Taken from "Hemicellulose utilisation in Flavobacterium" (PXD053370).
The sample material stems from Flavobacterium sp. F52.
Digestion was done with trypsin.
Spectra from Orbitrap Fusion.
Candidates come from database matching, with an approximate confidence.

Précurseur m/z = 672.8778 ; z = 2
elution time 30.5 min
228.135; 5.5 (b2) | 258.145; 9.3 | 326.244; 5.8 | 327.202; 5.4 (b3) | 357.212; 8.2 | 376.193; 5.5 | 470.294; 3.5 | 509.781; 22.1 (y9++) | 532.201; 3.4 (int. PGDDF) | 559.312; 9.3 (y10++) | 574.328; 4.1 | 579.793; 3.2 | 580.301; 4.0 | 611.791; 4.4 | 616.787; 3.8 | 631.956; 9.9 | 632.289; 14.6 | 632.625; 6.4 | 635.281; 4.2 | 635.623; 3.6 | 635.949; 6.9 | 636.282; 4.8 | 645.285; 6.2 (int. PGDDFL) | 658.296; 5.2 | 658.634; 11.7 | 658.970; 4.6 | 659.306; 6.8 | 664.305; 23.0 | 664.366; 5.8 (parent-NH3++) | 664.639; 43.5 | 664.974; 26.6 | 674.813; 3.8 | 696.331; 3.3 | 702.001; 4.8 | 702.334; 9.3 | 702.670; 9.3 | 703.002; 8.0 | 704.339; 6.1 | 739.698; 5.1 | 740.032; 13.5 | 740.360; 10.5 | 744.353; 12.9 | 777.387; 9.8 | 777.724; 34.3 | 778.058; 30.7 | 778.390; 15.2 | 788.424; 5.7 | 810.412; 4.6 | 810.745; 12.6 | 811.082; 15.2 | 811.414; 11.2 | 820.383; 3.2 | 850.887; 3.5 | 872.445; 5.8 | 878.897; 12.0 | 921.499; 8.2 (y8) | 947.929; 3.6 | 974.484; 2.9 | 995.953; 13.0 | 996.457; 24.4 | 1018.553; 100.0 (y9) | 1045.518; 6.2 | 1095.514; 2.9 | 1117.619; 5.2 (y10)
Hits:
  INVPGDDFLVKK, probability 90%
Precursor mass error: -2.9 ppm; Matched intensity: 25%; Bonds covered: 3 of 11